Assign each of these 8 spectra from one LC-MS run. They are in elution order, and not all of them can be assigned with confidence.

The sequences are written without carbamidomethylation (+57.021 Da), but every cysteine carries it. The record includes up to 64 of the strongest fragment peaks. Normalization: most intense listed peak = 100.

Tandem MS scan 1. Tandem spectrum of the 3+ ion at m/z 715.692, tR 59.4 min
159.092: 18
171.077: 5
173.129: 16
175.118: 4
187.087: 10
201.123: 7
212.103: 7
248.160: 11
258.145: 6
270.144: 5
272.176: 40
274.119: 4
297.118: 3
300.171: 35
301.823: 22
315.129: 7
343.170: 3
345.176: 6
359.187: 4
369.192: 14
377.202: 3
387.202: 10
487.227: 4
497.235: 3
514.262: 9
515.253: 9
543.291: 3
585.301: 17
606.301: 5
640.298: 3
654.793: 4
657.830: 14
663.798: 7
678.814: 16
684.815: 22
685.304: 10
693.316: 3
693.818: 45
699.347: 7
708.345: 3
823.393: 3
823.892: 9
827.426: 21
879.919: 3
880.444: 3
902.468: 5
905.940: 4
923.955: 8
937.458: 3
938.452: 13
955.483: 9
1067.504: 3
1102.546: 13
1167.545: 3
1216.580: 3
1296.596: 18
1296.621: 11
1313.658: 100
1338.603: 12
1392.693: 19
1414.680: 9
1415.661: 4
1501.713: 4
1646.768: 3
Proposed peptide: IWSLGSSTPNFQLEAHETK 99%
Calculated mass: 2144.0538 Da | Source protein: Coatomer subunit beta' (SMACR_03013, A0A8S8ZFS9) | Observed mass: 2144.054 Da
Matched peaks:
159.092: 18 imm W
171.077: 5 unknown
173.129: 16 int(SL-CO)
175.118: 4 unknown
187.087: 10 unknown
201.123: 7 int(SL)
212.103: 7 int(PN)
248.160: 11 y2
258.145: 6 int(SLG)
270.144: 5 unknown
272.176: 40 a2
274.119: 4 int(WS)
297.118: 3 unknown
300.171: 35 b2
301.823: 22 unknown
315.129: 7 unknown
343.170: 3 unknown
345.176: 6 int(SLGS)
359.187: 4 y3-H2O
369.192: 14 b3-H2O
377.202: 3 y3
387.202: 10 b3
487.227: 4 int(PNFQ)
497.235: 3 y4-NH3
514.262: 9 y4
515.253: 9 unknown
543.291: 3 unknown
585.301: 17 y5
606.301: 5 unknown
640.298: 3 unknown
654.793: 4 unknown
657.830: 14 unknown
663.798: 7 unknown
678.814: 16 unknown
684.815: 22 unknown
685.304: 10 unknown
693.316: 3 unknown
693.818: 45 unknown
699.347: 7 y12-NH3++
708.345: 3 unknown
823.393: 3 y15++
823.892: 9 unknown
827.426: 21 y7
879.919: 3 unknown
880.444: 3 unknown
902.468: 5 unknown
905.940: 4 unknown
923.955: 8 unknown
937.458: 3 unknown
938.452: 13 y8-NH3
955.483: 9 y8
1067.504: 3 unknown
1102.546: 13 y9
1167.545: 3 unknown
1216.580: 3 y10
1296.596: 18 unknown
1296.621: 11 y11-NH3
1313.658: 100 y11
1338.603: 12 unknown
1392.693: 19 unknown
1414.680: 9 y12
1415.661: 4 unknown
1501.713: 4 y13
1646.768: 3 unknown

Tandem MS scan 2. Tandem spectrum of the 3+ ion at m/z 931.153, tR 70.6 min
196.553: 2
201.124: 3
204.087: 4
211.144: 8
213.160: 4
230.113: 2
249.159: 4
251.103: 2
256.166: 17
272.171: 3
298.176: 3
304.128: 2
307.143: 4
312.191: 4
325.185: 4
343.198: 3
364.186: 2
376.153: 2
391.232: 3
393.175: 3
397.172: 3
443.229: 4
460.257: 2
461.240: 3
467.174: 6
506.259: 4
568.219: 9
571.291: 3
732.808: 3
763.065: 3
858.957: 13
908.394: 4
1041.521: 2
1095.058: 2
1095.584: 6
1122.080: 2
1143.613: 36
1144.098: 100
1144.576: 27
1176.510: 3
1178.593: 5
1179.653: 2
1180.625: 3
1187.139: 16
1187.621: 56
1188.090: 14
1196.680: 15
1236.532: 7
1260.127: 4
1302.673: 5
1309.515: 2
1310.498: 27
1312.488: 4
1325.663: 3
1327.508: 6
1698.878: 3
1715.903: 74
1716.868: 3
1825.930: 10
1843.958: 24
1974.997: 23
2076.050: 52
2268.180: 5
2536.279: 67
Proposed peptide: AALYSPITMQPSSTFPPIATTTSRPR 75% / AALSYPITMQPSSTFPPIATTTSRPR 15%
These differ by one swap of neighbours.
Observed mass: 2790.437 Da
Matched peaks (best match):
196.553: 2 unknown
201.124: 3 unknown
204.087: 4 unknown
211.144: 8 int(PI)
213.160: 4 unknown
230.113: 2 unknown
249.159: 4 unknown
251.103: 2 int(YS)
256.166: 17 b3
272.171: 3 y2
298.176: 3 int(SPI)
304.128: 2 unknown
307.143: 4 unknown
312.191: 4 int(PIT)
325.185: 4 unknown
343.198: 3 unknown
364.186: 2 int(LYS)
376.153: 2 unknown
391.232: 3 unknown
393.175: 3 unknown
397.172: 3 unknown
443.229: 4 int(PITM)
460.257: 2 unknown
461.240: 3 int(LYSP)
467.174: 6 unknown
506.259: 4 b5
568.219: 9 unknown
571.291: 3 int(PITMQ)
732.808: 3 unknown
763.065: 3 unknown
858.957: 13 unknown
908.394: 4 unknown
1041.521: 2 unknown
1095.058: 2 y20++
1095.584: 6 unknown
1122.080: 2 unknown
1143.613: 36 unknown
1144.098: 100 unknown
1144.576: 27 unknown
1176.510: 3 unknown
1178.593: 5 y22-NH3++
1179.653: 2 y11-NH3
1180.625: 3 unknown
1187.139: 16 unknown
1187.621: 56 unknown
1188.090: 14 unknown
1196.680: 15 y11
1236.532: 7 unknown
1260.127: 4 y23-NH3++
1302.673: 5 unknown
1309.515: 2 unknown
1310.498: 27 unknown
1312.488: 4 unknown
1325.663: 3 unknown
1327.508: 6 unknown
1698.878: 3 y16-NH3
1715.903: 74 y16
1716.868: 3 unknown
1825.930: 10 unknown
1843.958: 24 y17
1974.997: 23 y18
2076.050: 52 y19
2268.180: 5 y21-H2O
2536.279: 67 y23

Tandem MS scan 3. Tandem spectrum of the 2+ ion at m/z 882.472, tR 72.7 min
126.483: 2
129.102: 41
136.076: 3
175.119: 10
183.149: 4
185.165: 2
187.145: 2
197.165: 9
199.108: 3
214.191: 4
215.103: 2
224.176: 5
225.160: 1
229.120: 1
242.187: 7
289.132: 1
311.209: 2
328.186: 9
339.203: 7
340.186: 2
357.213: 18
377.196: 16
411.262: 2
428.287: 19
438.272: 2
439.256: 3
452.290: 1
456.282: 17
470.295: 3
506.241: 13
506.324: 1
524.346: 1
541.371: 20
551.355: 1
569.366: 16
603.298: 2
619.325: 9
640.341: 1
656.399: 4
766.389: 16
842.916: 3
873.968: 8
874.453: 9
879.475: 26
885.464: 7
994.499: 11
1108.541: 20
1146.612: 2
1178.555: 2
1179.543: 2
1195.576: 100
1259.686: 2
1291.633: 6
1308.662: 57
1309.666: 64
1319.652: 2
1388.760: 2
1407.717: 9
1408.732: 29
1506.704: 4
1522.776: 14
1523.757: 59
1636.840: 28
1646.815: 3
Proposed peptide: KLDVISNDLFIEAMR 99%
Calculated mass: 1762.9288 Da | Source protein: Fructose-1,6-bisphosphatase (SMACR_03433, A0A8S8ZIH3) | Observed mass: 1762.929 Da
Matched peaks:
126.483: 2 unknown
129.102: 41 unknown
136.076: 3 unknown
175.119: 10 y1
183.149: 4 unknown
185.165: 2 unknown
187.145: 2 unknown
197.165: 9 unknown
199.108: 3 unknown
214.191: 4 a2
215.103: 2 int(DV)
224.176: 5 b2-H2O
225.160: 1 b2-NH3
229.120: 1 int(LD)
242.187: 7 b2
289.132: 1 y2-NH3
311.209: 2 unknown
328.186: 9 int(LDV)
339.203: 7 b3-H2O
340.186: 2 b3-NH3
357.213: 18 b3
377.196: 16 y3
411.262: 2 unknown
428.287: 19 a4
438.272: 2 b4-H2O
439.256: 3 b4-NH3
452.290: 1 unknown
456.282: 17 b4
470.295: 3 unknown
506.241: 13 y4
506.324: 1 unknown
524.346: 1 unknown
541.371: 20 a5
551.355: 1 b5-H2O
569.366: 16 b5
603.298: 2 unknown
619.325: 9 y5
640.341: 1 unknown
656.399: 4 b6
766.389: 16 y6
842.916: 3 unknown
873.968: 8 unknown
874.453: 9 unknown
879.475: 26 y7
885.464: 7 b8
994.499: 11 y8
1108.541: 20 y9
1146.612: 2 unknown
1178.555: 2 y10-NH3
1179.543: 2 unknown
1195.576: 100 y10
1259.686: 2 unknown
1291.633: 6 y11-NH3
1308.662: 57 y11
1309.666: 64 y11 isotope
1319.652: 2 unknown
1388.760: 2 unknown
1407.717: 9 y12
1408.732: 29 unknown
1506.704: 4 unknown
1522.776: 14 unknown
1523.757: 59 unknown
1636.840: 28 unknown
1646.815: 3 unknown

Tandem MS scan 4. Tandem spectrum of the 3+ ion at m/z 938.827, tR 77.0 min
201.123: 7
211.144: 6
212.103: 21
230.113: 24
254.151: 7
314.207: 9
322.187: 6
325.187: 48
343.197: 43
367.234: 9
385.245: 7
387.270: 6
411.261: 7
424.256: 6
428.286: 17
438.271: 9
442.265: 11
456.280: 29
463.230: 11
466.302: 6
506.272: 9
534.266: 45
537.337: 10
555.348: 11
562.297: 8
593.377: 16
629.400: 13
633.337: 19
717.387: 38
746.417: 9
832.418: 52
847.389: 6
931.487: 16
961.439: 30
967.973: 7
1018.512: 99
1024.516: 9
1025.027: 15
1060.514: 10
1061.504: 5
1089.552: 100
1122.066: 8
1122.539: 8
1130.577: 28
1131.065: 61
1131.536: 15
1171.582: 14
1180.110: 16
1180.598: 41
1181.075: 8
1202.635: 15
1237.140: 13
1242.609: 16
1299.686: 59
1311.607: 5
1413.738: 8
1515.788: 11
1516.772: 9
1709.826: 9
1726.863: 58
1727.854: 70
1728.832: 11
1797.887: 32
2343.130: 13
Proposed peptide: AASLIVPDLHAPSENPLASVDNSEVIR 99%
Calculated mass: 2813.4559 Da | Source protein: TRUD domain-containing protein (SMACR_02190, A0A8S8ZRL7) | Observed mass: 2813.459 Da
Matched peaks:
201.123: 7 int(SL)
211.144: 6 int(PL)
212.103: 21 b3-H2O
230.113: 24 b3
254.151: 7 unknown
314.207: 9 int(SLI)
322.187: 6 int(LHA)
325.187: 48 b4-H2O
343.197: 43 b4
367.234: 9 unknown
385.245: 7 int(ASLI)
387.270: 6 y3
411.261: 7 unknown
424.256: 6 unknown
428.286: 17 a5
438.271: 9 b5-H2O
442.265: 11 unknown
456.280: 29 b5
463.230: 11 int(PDLH)
466.302: 6 unknown
506.272: 9 unknown
534.266: 45 int(PDLHA)
537.337: 10 b6-H2O
555.348: 11 b6
562.297: 8 unknown
593.377: 16 unknown
629.400: 13 unknown
633.337: 19 unknown
717.387: 38 y6
746.417: 9 unknown
832.418: 52 y7
847.389: 6 unknown
931.487: 16 y8
961.439: 30 unknown
967.973: 7 y18++
1018.512: 99 y9
1024.516: 9 y19++
1025.027: 15 unknown
1060.514: 10 unknown
1061.504: 5 unknown
1089.552: 100 y10
1122.066: 8 y21-NH3++
1122.539: 8 unknown
1130.577: 28 y21++
1131.065: 61 unknown
1131.536: 15 unknown
1171.582: 14 y22-NH3++
1180.110: 16 y22++
1180.598: 41 unknown
1181.075: 8 unknown
1202.635: 15 y11
1237.140: 13 unknown
1242.609: 16 unknown
1299.686: 59 y12
1311.607: 5 unknown
1413.738: 8 y13
1515.788: 11 b15
1516.772: 9 unknown
1709.826: 9 y16-NH3
1726.863: 58 y16
1727.854: 70 y16 isotope
1728.832: 11 unknown
1797.887: 32 y17
2343.130: 13 unknown

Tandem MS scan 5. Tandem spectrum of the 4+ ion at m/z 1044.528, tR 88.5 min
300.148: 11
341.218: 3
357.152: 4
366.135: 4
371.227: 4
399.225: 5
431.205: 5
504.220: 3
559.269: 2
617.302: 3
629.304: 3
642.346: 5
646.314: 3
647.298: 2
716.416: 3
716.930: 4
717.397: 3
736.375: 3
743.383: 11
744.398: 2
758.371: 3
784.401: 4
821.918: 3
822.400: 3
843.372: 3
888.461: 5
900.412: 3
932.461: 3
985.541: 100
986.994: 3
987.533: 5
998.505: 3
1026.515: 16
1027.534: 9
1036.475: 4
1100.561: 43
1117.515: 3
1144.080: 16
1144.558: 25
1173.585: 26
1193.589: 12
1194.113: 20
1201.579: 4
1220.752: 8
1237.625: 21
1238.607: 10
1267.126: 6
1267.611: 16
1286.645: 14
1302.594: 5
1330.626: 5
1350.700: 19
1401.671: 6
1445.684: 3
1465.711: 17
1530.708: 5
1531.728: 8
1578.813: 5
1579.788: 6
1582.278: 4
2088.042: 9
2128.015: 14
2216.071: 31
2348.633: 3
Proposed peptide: IADVKDTPWFINNQFVASSATQYIDLHDPATNNLVTR 90%
Calculated mass: 4174.0760 Da | Source protein: methylmalonate-semialdehyde dehydrogenase (CoA acylating) (SMACR_04851, A0A8S8ZY10) | Observed mass: 4174.083 Da
Matched peaks:
300.148: 11 b3
341.218: 3 unknown
357.152: 4 unknown
366.135: 4 unknown
371.227: 4 a4
399.225: 5 b4
431.205: 5 int(PWF)
504.220: 3 int(NNQF)
559.269: 2 unknown
617.302: 3 unknown
629.304: 3 unknown
642.346: 5 b6
646.314: 3 unknown
647.298: 2 unknown
716.416: 3 y6
716.930: 4 unknown
717.397: 3 unknown
736.375: 3 unknown
743.383: 11 b7
744.398: 2 unknown
758.371: 3 unknown
784.401: 4 unknown
821.918: 3 b14++
822.400: 3 unknown
843.372: 3 unknown
888.461: 5 unknown
900.412: 3 unknown
932.461: 3 unknown
985.541: 100 y9
986.994: 3 unknown
987.533: 5 unknown
998.505: 3 unknown
1026.515: 16 b9
1027.534: 9 unknown
1036.475: 4 unknown
1100.561: 43 y10
1117.515: 3 unknown
1144.080: 16 y21++
1144.558: 25 b21-H2O++
1173.585: 26 b10
1193.589: 12 y22++
1194.113: 20 unknown
1201.579: 4 unknown
1220.752: 8 unknown
1237.625: 21 y11
1238.607: 10 unknown
1267.126: 6 y23++
1267.611: 16 b34+++
1286.645: 14 b11
1302.594: 5 unknown
1330.626: 5 unknown
1350.700: 19 y12
1401.671: 6 unknown
1445.684: 3 unknown
1465.711: 17 y13
1530.708: 5 unknown
1531.728: 8 unknown
1578.813: 5 y14
1579.788: 6 unknown
1582.278: 4 unknown
2088.042: 9 prec++
2128.015: 14 unknown
2216.071: 31 y20
2348.633: 3 unknown

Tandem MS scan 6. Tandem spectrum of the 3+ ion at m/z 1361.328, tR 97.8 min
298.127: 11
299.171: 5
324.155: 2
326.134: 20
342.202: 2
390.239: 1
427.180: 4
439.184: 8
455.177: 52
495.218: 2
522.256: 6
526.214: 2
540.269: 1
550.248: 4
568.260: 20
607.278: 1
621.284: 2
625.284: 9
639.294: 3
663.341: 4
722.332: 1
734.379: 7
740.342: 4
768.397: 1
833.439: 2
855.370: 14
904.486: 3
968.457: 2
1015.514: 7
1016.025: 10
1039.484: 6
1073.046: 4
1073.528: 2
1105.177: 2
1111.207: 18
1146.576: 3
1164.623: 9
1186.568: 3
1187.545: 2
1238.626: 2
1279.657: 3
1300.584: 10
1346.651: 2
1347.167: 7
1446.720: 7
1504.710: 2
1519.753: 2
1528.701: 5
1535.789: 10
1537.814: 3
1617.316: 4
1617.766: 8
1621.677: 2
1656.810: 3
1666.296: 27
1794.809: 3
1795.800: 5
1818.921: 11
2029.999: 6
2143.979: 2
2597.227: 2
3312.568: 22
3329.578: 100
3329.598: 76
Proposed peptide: (-17.03)-QDVELGQPPEDSITDLAFNPNPADQKDFLAVASWDKK 90%
Calculated mass: 4080.9593 Da | Source protein: Poly(A)+ RNA export protein (SMACR_05598, A0A8S8ZHL0) | Observed mass: 4080.962 Da
Matched peaks:
298.127: 11 unknown
299.171: 5 int(LGQ)
324.155: 2 int(PPE)
326.134: 20 b3
342.202: 2 int(VEL)
390.239: 1 y3
427.180: 4 a4
439.184: 8 unknown
455.177: 52 b4
495.218: 2 int(PNPAD)
522.256: 6 unknown
526.214: 2 int(PPEDS)
540.269: 1 unknown
550.248: 4 b5-H2O
568.260: 20 b5
607.278: 1 b6-H2O
621.284: 2 unknown
625.284: 9 b6
639.294: 3 int(PPEDSI)
663.341: 4 y5
722.332: 1 unknown
734.379: 7 y6
740.342: 4 unknown
768.397: 1 y13++
833.439: 2 y7
855.370: 14 unknown
904.486: 3 y8
968.457: 2 unknown
1015.514: 7 y18++
1016.025: 10 unknown
1039.484: 6 unknown
1073.046: 4 unknown
1073.528: 2 unknown
1105.177: 2 unknown
1111.207: 18 unknown
1146.576: 3 unknown
1164.623: 9 y10
1186.568: 3 unknown
1187.545: 2 unknown
1238.626: 2 unknown
1279.657: 3 y11
1300.584: 10 unknown
1346.651: 2 unknown
1347.167: 7 unknown
1446.720: 7 unknown
1504.710: 2 unknown
1519.753: 2 unknown
1528.701: 5 unknown
1535.789: 10 y13
1537.814: 3 unknown
1617.316: 4 unknown
1617.766: 8 unknown
1621.677: 2 unknown
1656.810: 3 y30-NH3++
1666.296: 27 b31-NH3++
1794.809: 3 unknown
1795.800: 5 unknown
1818.921: 11 y16
2029.999: 6 y18
2143.979: 2 unknown
2597.227: 2 unknown
3312.568: 22 y30-NH3
3329.578: 100 unknown
3329.598: 76 y30

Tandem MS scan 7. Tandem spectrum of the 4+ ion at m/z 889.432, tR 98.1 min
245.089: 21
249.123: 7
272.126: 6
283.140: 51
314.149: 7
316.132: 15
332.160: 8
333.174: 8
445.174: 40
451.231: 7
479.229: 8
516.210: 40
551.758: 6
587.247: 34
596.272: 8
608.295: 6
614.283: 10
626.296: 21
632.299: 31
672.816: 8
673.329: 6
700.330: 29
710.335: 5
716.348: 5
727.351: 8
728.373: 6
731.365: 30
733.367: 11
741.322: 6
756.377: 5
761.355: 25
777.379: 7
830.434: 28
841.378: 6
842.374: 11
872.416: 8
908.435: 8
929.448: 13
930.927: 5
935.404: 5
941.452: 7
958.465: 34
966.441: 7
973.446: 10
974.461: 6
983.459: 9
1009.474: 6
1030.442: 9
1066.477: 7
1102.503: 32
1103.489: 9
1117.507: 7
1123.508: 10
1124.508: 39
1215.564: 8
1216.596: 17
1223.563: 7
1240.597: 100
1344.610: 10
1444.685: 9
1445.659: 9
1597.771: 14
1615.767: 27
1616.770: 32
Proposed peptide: TGKDLTNGGEEIEVTAPM(+15.99)AEAALPGQPSFFFTNV 60%
Observed mass: 3553.699 Da
Matched peaks:
245.089: 21 unknown
249.123: 7 unknown
272.126: 6 int(AEA)
283.140: 51 int(PGQ)
314.149: 7 int(PSF-H2O)
316.132: 15 int(APM(+15.99))
332.160: 8 int(PSF)
333.174: 8 y3
445.174: 40 int(PM(+15.99)AE)
451.231: 7 unknown
479.229: 8 int(PSFF)
516.210: 40 int(PM(+15.99)AEA)
551.758: 6 b11++
587.247: 34 int(PM(+15.99)AEAA)
596.272: 8 unknown
608.295: 6 b12++
614.283: 10 unknown
626.296: 21 int(PSFFF)
632.299: 31 unknown
672.816: 8 b13++
673.329: 6 unknown
700.330: 29 unknown
710.335: 5 unknown
716.348: 5 unknown
727.351: 8 unknown
728.373: 6 unknown
731.365: 30 unknown
733.367: 11 unknown
741.322: 6 unknown
756.377: 5 y6-H2O
761.355: 25 unknown
777.379: 7 unknown
830.434: 28 unknown
841.378: 6 unknown
842.374: 11 unknown
872.416: 8 unknown
908.435: 8 unknown
929.448: 13 unknown
930.927: 5 unknown
935.404: 5 unknown
941.452: 7 y8-NH3
958.465: 34 y8
966.441: 7 unknown
973.446: 10 b10
974.461: 6 unknown
983.459: 9 unknown
1009.474: 6 unknown
1030.442: 9 unknown
1066.477: 7 unknown
1102.503: 32 b11
1103.489: 9 unknown
1117.507: 7 unknown
1123.508: 10 unknown
1124.508: 39 unknown
1215.564: 8 b12
1216.596: 17 unknown
1223.563: 7 y11-NH3
1240.597: 100 y11
1344.610: 10 b13
1444.685: 9 unknown
1445.659: 9 unknown
1597.771: 14 b16-H2O
1615.767: 27 b16
1616.770: 32 b16 isotope

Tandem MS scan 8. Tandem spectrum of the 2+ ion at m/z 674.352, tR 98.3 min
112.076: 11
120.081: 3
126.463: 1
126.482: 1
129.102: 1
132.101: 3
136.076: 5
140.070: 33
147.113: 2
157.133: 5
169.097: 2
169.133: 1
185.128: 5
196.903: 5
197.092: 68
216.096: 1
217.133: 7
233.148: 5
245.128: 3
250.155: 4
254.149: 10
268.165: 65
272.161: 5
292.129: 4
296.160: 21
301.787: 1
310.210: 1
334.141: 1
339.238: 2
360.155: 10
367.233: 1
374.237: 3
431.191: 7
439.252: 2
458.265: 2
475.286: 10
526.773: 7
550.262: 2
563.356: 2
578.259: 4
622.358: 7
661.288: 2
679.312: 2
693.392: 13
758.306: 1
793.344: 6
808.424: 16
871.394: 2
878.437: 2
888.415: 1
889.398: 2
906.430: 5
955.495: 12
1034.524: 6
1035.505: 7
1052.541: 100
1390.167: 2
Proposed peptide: (+42.01)-PGVPFDAFTNLK 99%
Calculated mass: 1346.6871 Da | Source protein: Uncharacterized protein (SMACR_03483, A0A8S8ZQJ9) | Observed mass: 1346.689 Da
Matched peaks:
112.076: 11 a1
120.081: 3 imm F
126.463: 1 unknown
126.482: 1 unknown
129.102: 1 y1-H2O
132.101: 3 unknown
136.076: 5 unknown
140.070: 33 b1
147.113: 2 y1
157.133: 5 unknown
169.097: 2 a2
169.133: 1 unknown
185.128: 5 unknown
196.903: 5 unknown
197.092: 68 b2
216.096: 1 int(TN)
217.133: 7 int(PF-CO)
233.148: 5 unknown
245.128: 3 int(PF)
250.155: 4 unknown
254.149: 10 int(GVP)
268.165: 65 a3
272.161: 5 unknown
292.129: 4 unknown
296.160: 21 b3
301.787: 1 unknown
310.210: 1 unknown
334.141: 1 int(FDA)
339.238: 2 unknown
360.155: 10 int(PFD)
367.233: 1 unknown
374.237: 3 y3
431.191: 7 int(PFDA)
439.252: 2 unknown
458.265: 2 y4-NH3
475.286: 10 y4
526.773: 7 y9++
550.262: 2 unknown
563.356: 2 unknown
578.259: 4 int(PFDAF)
622.358: 7 y5
661.288: 2 unknown
679.312: 2 int(PFDAFT)
693.392: 13 y6
758.306: 1 unknown
793.344: 6 unknown
808.424: 16 y7
871.394: 2 unknown
878.437: 2 unknown
888.415: 1 unknown
889.398: 2 unknown
906.430: 5 unknown
955.495: 12 y8
1034.524: 6 y9-H2O
1035.505: 7 y9-NH3
1052.541: 100 y9
1390.167: 2 unknown

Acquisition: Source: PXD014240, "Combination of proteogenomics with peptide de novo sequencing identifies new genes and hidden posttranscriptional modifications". The sample was prepared from Sordaria macrospora. Conditions of this sample: strain: R19027 (wild type); genotype: wild type; genome: PRJNA391581; material: mycelium; time: 7 days; medium: BMM liquid medium; method: trypsin digestion, pH 8. The protease here was trypsin.